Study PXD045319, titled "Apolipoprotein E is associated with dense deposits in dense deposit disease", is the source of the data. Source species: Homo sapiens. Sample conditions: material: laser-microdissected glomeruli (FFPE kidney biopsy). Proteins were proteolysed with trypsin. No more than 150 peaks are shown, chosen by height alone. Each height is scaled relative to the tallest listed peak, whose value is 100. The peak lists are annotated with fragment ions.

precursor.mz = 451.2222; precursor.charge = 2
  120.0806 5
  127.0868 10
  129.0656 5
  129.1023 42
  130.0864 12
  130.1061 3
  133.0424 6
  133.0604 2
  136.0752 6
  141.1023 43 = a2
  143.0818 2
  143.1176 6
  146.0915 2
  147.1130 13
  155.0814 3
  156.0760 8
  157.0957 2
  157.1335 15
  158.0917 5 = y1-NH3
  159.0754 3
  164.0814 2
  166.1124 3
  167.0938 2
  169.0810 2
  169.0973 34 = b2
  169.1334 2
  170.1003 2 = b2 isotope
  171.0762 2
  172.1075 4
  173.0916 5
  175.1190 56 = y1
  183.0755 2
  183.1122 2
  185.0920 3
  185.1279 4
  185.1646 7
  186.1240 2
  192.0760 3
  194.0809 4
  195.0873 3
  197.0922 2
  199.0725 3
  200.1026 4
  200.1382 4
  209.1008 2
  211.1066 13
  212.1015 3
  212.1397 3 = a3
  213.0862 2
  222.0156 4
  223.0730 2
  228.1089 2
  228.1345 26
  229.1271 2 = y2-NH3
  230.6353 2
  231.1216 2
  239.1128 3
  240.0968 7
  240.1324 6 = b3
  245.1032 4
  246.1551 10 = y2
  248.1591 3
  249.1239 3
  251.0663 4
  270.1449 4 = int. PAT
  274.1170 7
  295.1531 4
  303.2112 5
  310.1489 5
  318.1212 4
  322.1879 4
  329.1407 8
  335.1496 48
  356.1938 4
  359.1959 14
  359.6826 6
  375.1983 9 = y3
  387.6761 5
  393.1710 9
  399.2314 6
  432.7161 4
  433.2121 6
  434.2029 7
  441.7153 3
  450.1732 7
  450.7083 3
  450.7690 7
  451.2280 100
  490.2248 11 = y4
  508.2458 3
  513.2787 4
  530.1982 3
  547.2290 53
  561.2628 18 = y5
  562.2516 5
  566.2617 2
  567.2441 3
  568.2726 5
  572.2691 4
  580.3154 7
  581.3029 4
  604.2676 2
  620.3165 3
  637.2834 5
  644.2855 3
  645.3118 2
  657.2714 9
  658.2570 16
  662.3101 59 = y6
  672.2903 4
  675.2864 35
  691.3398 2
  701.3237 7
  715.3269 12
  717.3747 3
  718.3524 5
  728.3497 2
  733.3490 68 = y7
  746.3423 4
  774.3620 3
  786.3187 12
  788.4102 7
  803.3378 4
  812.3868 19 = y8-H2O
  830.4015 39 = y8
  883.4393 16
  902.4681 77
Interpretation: APATADEAR (99%)
Formula: C36H60N12O15 | Theoretical neutral mass: 900.4301 Da | Precursor error: -0.3 ppm | Matched intensity: 31% | Bonds covered: 8 of 8 | Protein: Solute carrier organic anion transporter family member 2A1 (SLCO2A1, Q92959) | Location: 289-297 | Organism: Homo sapiens